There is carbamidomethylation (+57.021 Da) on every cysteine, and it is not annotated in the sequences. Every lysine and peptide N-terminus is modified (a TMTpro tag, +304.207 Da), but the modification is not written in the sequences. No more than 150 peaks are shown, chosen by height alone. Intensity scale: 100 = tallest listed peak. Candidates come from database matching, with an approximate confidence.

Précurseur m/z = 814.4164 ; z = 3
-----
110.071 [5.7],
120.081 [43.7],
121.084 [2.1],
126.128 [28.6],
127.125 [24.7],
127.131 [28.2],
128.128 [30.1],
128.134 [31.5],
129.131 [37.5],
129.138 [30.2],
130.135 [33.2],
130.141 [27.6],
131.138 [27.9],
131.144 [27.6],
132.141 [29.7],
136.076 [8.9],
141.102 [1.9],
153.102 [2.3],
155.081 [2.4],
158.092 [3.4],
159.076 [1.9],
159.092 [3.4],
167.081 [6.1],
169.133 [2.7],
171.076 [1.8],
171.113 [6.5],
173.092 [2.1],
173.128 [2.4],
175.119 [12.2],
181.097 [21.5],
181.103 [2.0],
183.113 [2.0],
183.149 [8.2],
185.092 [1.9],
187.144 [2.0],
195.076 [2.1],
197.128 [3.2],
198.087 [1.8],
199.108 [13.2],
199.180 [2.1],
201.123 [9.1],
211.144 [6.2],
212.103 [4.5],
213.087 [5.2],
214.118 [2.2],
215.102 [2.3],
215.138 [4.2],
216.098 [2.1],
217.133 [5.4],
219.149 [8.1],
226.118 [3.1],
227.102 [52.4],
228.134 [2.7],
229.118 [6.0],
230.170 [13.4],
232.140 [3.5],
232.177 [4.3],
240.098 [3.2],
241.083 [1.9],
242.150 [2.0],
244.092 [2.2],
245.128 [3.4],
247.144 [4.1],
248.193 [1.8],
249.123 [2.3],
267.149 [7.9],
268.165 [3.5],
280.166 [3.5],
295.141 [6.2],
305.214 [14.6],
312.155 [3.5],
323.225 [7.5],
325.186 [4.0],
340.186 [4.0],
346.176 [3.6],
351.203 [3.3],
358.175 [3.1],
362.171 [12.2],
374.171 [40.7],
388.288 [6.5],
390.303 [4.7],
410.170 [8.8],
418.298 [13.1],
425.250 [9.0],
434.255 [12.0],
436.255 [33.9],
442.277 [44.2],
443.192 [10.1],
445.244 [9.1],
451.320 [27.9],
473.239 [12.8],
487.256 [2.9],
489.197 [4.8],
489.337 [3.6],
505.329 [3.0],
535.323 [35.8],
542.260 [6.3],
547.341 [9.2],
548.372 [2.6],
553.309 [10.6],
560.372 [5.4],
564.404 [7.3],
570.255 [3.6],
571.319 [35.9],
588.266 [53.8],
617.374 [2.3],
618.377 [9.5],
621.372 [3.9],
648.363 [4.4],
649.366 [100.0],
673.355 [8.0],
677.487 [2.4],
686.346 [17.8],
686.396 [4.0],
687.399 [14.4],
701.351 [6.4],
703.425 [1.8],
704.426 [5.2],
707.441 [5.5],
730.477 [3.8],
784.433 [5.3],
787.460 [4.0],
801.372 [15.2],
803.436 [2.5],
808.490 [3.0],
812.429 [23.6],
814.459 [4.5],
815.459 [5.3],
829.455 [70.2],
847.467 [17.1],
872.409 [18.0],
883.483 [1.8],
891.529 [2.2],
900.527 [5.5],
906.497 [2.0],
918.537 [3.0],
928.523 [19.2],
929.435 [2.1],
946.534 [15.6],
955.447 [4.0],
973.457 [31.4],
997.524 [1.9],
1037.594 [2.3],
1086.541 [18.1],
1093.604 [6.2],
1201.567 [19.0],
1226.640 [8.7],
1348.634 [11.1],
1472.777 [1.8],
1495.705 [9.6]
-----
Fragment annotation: 120.081 (immonium F); 121.084 (immonium F 13C); 126.128 (reporter ion); 127.125 (reporter ion); 127.131 (reporter ion); 128.128 (reporter ion); 128.134 (reporter ion); 129.131 (reporter ion); 129.138 (reporter ion); 130.135 (reporter ion); 130.141 (reporter ion); 131.138 (reporter ion); 131.144 (reporter ion); 132.141 (reporter ion); 155.081 (internal TA-H2O); 158.092 (y_1-NH3); 171.113 (internal LG); 173.092 (internal TA); 173.128 (internal TV-CO); 175.119 (y_1); 181.097 (internal PT-H2O); 183.113 (internal TV-H2O); 183.149 (internal PL-CO); 187.144 (internal IT-CO); 197.128 (internal IT-H2O); 199.108 (internal PT); 201.123 (internal TV); 211.144 (internal PL); 212.103 (internal NP); 214.118 (internal VN); 215.138 (internal IT); 219.149 (internal VF-CO); 227.102 (internal EP); 229.118 (internal DI); 232.140 (y_2); 247.144 (internal VF); 268.165 (internal PLG); 305.214 (cleaved tag); 340.186 (internal EPL); 410.170 (internal FFD); 425.250 (y_4-NH3); 436.255 (b_1); 442.277 (y_4); 445.244 (internal PTVF); 535.323 (b_2); 553.309 (y_5-H2O); 571.319 (y_5); 621.372 (a_3); 649.366 (b_3); 686.346 (y_6); 801.372 (y_7); 829.455 (b_5-H2O); 847.467 (b_5); 872.409 (y_8); 918.537 (a_6); 928.523 (b_6-H2O); 946.534 (b_6); 955.447 (y_9-H2O); 973.457 (y_9); 1086.541 (y_10); 1093.604 (b_7); 1201.567 (y_11); 1348.634 (y_12); 1495.705 (y_13)
What it could be:
1. MVNPTVFFDITADDEPLGR (very high)
Mods: only the fixed ones
Precursor mass error: +0.2 ppm
Taxon: Mus musculus
Observed mass: 2440.227 Da
Residues whose order the peaks leave open: P4-T5, P16-L17

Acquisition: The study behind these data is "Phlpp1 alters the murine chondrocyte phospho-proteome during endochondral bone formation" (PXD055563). The sample comes from Mus musculus. Experimental condition: material: chondrocytes; extract: total protein (unenriched); fraction: 08. Protein digestion was performed with trypsin. Acquisition was done on Orbitrap Fusion Lumos.